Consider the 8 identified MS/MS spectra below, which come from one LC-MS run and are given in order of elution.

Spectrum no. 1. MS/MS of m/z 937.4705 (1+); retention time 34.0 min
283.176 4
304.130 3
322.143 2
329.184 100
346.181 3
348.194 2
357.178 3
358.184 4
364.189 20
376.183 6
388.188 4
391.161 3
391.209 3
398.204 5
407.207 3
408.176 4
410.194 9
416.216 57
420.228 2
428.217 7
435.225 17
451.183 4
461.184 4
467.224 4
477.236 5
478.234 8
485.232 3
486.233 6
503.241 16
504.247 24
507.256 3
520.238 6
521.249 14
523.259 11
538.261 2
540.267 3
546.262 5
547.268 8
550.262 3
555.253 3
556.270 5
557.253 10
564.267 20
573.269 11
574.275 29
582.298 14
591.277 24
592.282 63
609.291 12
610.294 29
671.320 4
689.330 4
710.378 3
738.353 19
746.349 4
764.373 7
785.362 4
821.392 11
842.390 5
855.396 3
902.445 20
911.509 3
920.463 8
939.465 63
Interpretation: SLYASSPGGV
Est. probability: 0.90
Other possibilities: none close
Bond coverage: 4 of 9
Annotation:
304.130  internal-YAS-H2O
322.143  internal-YAS
329.184  y4
348.194  internal-LYA
364.189  b3
398.204  y5-H2O
416.216  y5
435.225  b4
504.247  b5-H2O
556.270  y7-H2O
591.277  b6-H2O
609.291  b6

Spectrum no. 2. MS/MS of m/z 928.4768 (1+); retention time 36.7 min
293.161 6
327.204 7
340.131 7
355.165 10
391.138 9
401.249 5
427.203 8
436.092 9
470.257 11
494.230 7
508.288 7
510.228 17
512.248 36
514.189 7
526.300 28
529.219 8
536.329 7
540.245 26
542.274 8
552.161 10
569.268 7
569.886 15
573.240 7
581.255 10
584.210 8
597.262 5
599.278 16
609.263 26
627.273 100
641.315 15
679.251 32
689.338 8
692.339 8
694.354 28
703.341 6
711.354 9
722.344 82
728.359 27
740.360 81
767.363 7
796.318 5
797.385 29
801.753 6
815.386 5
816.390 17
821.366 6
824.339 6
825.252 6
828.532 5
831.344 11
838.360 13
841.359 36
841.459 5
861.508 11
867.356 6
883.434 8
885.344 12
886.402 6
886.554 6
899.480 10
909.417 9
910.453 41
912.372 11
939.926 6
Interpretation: SLSDHSLGI
Est. probability: 0.99
Other possibilities: none close
Bond coverage: 8 of 8
Annotation:
340.131  internal-SDH
508.288  y5-H2O
512.248  a5
526.300  y5
540.245  b5
599.278  a6
609.263  b6-H2O
627.273  b6
641.315  y6
722.344  b7-H2O
728.359  y7
740.360  b7
797.385  b8
841.459  y8
910.453  p-H2O

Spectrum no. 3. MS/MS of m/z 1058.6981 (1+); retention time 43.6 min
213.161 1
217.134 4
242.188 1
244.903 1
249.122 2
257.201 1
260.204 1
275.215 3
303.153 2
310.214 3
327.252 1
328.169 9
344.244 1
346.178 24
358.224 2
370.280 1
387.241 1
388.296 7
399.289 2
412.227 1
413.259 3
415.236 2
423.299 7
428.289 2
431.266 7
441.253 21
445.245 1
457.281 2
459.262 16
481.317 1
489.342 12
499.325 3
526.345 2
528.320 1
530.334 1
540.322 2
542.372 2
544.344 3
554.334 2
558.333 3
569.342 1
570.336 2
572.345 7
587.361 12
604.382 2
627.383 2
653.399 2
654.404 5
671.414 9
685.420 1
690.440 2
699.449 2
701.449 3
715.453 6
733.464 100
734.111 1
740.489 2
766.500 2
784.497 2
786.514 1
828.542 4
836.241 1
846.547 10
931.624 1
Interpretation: LVIPFTIKK
Est. probability: 0.99
Other possibilities: none close
Bond coverage: 6 of 8
Annotation:
213.161  b2
242.188  internal-IK
249.122  internal-FT
257.201  y2-H2O
310.214  internal-VIP
328.169  internal-PFT-H2O
346.178  internal-PFT
370.280  y3-H2O
388.296  y3
423.299  b4
457.281  internal-VIPF
459.262  internal-IPFT
489.342  y4
587.361  internal-PFTIK
653.399  b6-H2O
671.414  b6
715.453  y6-H2O
733.464  y6
766.500  b7-H2O
784.497  b7
828.542  y7-H2O
846.547  y7

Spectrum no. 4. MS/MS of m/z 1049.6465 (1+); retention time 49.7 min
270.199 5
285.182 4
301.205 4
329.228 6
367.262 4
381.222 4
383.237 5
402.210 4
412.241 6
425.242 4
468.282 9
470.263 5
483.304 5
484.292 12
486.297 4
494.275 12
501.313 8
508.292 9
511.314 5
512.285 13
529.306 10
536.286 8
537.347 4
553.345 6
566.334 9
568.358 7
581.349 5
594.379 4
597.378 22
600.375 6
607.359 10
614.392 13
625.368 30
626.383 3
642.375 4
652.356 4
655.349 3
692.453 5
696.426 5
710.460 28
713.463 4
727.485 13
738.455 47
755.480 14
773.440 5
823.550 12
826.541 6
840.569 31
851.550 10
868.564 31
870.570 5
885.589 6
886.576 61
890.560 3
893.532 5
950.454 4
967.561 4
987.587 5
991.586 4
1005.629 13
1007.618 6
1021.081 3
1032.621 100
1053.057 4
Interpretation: RIASTLLLY
Est. probability: 0.99
Other possibilities: none close
Bond coverage: 6 of 8
Annotation:
270.199  b2
501.313  a5
511.314  b5-H2O
512.285  b5-NH3
529.306  b5
614.392  a6
625.368  b6-NH3
642.375  b6
727.485  a7
738.455  b7-NH3
755.480  b7
840.569  a8
851.550  b8-NH3
868.564  b8
893.532  y8
1032.621  p-NH3

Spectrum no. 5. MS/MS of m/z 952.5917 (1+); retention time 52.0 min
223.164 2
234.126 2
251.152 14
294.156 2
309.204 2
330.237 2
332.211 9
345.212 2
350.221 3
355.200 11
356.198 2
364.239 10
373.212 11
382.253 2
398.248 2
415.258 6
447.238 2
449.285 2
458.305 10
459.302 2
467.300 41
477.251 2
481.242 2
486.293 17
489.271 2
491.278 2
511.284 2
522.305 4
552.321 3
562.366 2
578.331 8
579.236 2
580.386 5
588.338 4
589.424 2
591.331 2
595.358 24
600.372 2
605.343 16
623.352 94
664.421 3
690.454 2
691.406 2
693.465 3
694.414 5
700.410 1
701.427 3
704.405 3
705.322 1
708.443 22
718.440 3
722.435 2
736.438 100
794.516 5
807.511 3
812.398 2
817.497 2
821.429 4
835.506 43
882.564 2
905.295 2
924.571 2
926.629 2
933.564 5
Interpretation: ASTILHLVV
Est. probability: 0.99
Other possibilities: none close
Bond coverage: 7 of 8
Annotation:
251.152  internal-LH
330.237  y3
345.212  a4
350.221  internal-HLV
355.200  b4-H2O
356.198  b4-H2O 13C
364.239  internal-ILH
373.212  b4
415.258  internal-STIL
449.285  y4-H2O
458.305  a5
459.302  a5 13C
467.300  y4
486.293  b5
580.386  y5
595.358  a6
605.343  b6-H2O
623.352  b6
693.465  y6
708.443  a7
736.438  b7
794.516  y7
807.511  a8
817.497  b8-H2O
835.506  b8

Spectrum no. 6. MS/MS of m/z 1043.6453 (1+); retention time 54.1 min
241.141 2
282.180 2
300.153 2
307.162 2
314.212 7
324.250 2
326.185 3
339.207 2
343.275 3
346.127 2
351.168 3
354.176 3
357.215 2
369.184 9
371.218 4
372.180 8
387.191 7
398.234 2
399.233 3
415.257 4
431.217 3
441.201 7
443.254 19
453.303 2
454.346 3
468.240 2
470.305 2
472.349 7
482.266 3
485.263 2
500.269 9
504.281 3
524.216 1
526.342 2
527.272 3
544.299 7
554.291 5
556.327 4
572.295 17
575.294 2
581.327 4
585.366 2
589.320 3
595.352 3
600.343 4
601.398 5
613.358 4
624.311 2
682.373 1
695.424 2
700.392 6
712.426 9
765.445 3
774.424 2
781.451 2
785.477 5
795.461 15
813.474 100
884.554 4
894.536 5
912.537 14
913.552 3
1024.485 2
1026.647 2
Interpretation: SLLEEKLVL
Est. probability: 0.95
Other possibilities: LLSEEKLVL 0.05
Bond coverage: 6 of 8
Annotation for the leading candidate:
314.212  b3
369.184  internal-EEK-H2O
372.180  internal-LEE
387.191  internal-EEK
415.257  a4
443.254  b4
454.346  y4-H2O
470.305  internal-EKLV
472.349  y4
485.263  internal-LLEE
500.269  internal-LEEK
544.299  a5
554.291  b5-H2O
572.295  b5
601.398  y5
682.373  b6-H2O
700.392  b6
712.426  y6-H2O
785.477  a7
795.461  b7-H2O
813.474  b7
884.554  a8
894.536  b8-H2O
912.537  b8
913.552  b8 13C

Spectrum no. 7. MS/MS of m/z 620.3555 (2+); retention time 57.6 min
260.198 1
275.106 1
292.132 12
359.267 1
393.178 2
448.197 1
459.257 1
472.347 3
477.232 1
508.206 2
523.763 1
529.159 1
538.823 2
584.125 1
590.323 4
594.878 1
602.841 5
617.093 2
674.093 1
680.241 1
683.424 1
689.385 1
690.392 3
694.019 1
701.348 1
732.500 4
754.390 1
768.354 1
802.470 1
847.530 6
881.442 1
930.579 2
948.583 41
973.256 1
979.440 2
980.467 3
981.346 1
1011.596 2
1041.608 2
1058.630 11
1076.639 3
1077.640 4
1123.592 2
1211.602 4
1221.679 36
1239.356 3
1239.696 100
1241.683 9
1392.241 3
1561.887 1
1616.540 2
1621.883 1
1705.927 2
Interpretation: YQTDFILVLK
Est. probability: 0.99
Other possibilities: none close
Bond coverage: 7 of 9
Annotation:
260.198  y2
275.106  b2-NH3
292.132  b2
359.267  y3
393.178  b3
472.347  y4
477.232  internal-TDFI
508.206  b4
538.823  y9(2+)
732.500  y6
768.354  b6
847.530  y7
881.442  b7
930.579  y8-H2O
948.583  y8
1058.630  y9-H2O
1076.639  y9
1239.696  p

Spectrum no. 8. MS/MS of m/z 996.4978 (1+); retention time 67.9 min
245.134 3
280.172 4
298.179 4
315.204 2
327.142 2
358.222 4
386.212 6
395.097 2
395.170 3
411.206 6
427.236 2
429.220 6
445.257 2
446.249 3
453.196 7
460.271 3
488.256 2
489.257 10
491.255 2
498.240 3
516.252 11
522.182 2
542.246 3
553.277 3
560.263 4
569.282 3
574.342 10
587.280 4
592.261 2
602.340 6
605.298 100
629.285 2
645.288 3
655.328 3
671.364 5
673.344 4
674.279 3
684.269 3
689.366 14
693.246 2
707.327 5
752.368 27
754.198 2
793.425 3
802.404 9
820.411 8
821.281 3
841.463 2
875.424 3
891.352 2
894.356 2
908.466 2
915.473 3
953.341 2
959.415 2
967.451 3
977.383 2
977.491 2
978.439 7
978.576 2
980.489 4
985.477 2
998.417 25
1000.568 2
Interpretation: MLFPISMSA
Est. probability: 0.99
Other possibilities: none close
Bond coverage: 6 of 8
Annotation:
245.134  b2
280.172  internal-PIS-H2O
298.179  internal-PIS
395.170  y4
429.220  internal-PISM
489.257  b4
516.252  internal-PISMS
574.342  a5
587.280  y6-H2O
602.340  b5
605.298  y6
671.364  b6-H2O
689.366  b6
752.368  y7
802.404  b7-H2O
820.411  b7

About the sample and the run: Organism: Homo sapiens. Sample details: material: pancreatic islets; clinical group: non-diabetic donor; treatment: none (untreated); extract: HLA class I-bound peptides (W6/32 immunoprecipitation). Digestion enzyme: none used. Tandem mass spectra were obtained on timsTOF SCP.